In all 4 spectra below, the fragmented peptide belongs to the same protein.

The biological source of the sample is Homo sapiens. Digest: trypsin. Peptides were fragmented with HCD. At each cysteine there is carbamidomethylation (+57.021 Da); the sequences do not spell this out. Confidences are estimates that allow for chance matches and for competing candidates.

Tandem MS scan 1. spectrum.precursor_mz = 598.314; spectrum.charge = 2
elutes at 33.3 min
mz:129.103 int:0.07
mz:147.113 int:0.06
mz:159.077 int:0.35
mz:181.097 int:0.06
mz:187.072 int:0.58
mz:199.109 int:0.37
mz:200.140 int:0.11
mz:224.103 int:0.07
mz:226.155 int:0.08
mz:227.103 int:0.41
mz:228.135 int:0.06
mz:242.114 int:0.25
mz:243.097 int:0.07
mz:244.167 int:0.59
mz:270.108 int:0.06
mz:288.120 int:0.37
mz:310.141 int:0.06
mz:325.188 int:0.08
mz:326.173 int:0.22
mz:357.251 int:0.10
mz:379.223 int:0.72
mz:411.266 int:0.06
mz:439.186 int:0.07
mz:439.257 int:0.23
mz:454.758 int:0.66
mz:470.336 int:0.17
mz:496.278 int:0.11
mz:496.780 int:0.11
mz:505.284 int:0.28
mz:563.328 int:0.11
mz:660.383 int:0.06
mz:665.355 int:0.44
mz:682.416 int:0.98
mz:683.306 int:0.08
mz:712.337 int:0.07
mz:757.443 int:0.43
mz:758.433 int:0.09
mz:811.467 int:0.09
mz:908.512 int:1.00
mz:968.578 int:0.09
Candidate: DATPQ[Deamidated]PDILPK
How sure: confident, 99%
Runners-up: nothing close
Fragment matches: 147.113 = y1, 244.167 = y2, 357.251 = y3, 470.336 = y4, 682.416 = y6, 811.467 = y7, 908.512 = y8, 454.758 = y8^2+, 505.284 = y9^2+, 187.072 = b2, 288.120 = b3, 129.103 = y1-H2O, 226.155 = y2-H2O, 496.278 = y9-H2O^2+, 270.108 = b3-H2O, 159.077 = a2, 181.097 = internal TP-H2O, 199.109 = internal TP, 227.103 = internal PQ[Deamidated], 326.173 = internal PDI, 439.186 = internal PQ[Deamidated]PD, 439.257 = internal PDIL, 665.355 = internal PQ[Deamidated]PDIL, 496.780 = y9-H2O^2+ isotope

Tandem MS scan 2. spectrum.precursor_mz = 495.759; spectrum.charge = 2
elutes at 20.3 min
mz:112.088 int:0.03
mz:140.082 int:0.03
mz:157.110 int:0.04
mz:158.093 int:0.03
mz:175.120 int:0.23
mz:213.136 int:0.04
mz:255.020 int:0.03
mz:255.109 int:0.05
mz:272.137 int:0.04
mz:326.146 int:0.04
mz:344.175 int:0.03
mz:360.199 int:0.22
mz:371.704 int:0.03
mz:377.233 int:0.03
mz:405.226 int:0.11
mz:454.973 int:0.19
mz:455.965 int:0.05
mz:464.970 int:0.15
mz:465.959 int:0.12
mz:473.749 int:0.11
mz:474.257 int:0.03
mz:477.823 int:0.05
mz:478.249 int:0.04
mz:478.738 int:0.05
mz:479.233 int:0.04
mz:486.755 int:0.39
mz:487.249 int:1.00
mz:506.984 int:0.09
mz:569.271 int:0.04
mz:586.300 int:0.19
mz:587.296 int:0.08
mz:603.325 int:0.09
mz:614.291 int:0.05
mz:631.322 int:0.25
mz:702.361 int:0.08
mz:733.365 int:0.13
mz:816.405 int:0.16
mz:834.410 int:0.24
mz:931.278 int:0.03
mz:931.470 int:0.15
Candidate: RTFPEANR
How sure: confident, 99%
Runners-up: nothing close
Fragment matches: 175.120 = y1, 360.199 = y3, 586.300 = y5, 733.365 = y6, 834.410 = y7, 405.226 = b3, 631.322 = b5, 702.361 = b6, 816.405 = b7, 157.110 = y1-H2O, 158.093 = y1-NH3, 272.137 = y2-NH3, 569.271 = y5-NH3, 614.291 = b5-NH3, 377.233 = a3, 603.325 = a5, 486.755 = precursor-H2O^2+, 487.249 = precursor-NH3^2+, 112.088 = imm R-NH3

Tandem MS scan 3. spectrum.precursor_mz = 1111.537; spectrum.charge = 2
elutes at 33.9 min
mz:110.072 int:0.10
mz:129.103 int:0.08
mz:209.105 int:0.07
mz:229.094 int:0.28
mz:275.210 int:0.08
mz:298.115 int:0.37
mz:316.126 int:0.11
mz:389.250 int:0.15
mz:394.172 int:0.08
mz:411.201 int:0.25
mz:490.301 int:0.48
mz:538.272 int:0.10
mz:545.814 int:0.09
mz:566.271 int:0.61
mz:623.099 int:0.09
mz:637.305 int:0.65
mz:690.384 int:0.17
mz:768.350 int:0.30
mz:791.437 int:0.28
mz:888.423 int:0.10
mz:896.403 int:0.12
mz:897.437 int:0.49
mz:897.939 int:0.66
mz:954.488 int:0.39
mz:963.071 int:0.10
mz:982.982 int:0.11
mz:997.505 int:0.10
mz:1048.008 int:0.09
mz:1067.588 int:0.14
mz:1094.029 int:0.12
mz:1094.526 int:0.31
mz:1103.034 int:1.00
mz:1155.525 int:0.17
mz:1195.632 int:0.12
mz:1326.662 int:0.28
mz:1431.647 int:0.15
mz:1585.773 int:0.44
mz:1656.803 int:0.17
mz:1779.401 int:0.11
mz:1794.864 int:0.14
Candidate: NNSIHAMQMQLYTAETNKK
How sure: confident, 99%
Runners-up: nothing close
Fragment matches: 275.210 = y2, 389.250 = y3, 490.301 = y4, 690.384 = y6, 791.437 = y7, 954.488 = y8, 1067.588 = y9, 1195.632 = y10, 1326.662 = y11, 1585.773 = y13, 1656.803 = y14, 897.437 = y15^2+, 997.505 = y17^2+, 229.094 = b2, 316.126 = b3, 566.271 = b5, 637.305 = b6, 768.350 = b7, 896.403 = b8, 1155.525 = b10, 1431.647 = b12, 129.103 = y1-H2O, 888.423 = y15-H2O^2+, 298.115 = b3-H2O, 411.201 = b4-H2O, 538.272 = a5, 1103.034 = precursor-NH3^2+, 209.105 = internal HA, 110.072 = imm H, 897.939 = y15^2+ isotope

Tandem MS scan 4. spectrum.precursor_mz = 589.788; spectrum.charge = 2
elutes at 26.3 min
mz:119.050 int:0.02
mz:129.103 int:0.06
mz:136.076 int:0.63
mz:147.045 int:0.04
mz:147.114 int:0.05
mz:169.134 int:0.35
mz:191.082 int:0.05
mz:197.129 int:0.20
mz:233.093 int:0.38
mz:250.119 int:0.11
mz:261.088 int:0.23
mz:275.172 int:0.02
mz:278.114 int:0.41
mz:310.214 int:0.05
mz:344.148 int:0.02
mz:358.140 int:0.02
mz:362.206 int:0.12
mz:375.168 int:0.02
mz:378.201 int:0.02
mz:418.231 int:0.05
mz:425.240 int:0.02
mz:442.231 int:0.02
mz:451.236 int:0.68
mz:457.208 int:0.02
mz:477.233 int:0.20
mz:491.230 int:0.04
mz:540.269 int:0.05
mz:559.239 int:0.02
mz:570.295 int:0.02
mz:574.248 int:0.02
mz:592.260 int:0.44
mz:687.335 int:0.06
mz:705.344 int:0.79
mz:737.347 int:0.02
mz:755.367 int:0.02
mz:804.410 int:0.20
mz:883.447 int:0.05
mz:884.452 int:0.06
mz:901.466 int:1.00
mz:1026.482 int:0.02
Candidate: YNPVLN[Deamidated]DSQK
How sure: confident, 99%
Runners-up: nothing close
Fragment matches: 147.114 = y1, 275.172 = y2, 362.206 = y3, 477.233 = y4, 592.260 = y5, 705.344 = y6, 804.410 = y7, 901.466 = y8, 451.236 = y8^2+, 278.114 = b2, 375.168 = b3, 129.103 = y1-H2O, 574.248 = y5-H2O, 687.335 = y6-H2O, 442.231 = y8-H2O^2+, 261.088 = b2-NH3, 358.140 = b3-NH3, 457.208 = b4-NH3, 570.295 = b5-NH3, 250.119 = a2, 169.134 = internal PV-CO, 197.129 = internal PV, 310.214 = internal PVL, 344.148 = internal LN[Deamidated]D, 425.240 = internal PVLN[Deamidated], 540.269 = internal PVLN[Deamidated]D, 136.076 = imm Y

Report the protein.
Zinc finger protein 114 (ZNF114, Q8NC26).

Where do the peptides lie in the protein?
DATPQPDILPK (55-65), RTFPEANR (66-73), YNPVLNDSQK (160-169), NNSIHAMQMQLYTAETNKK (259-277).

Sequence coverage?
48/417 residues (12%).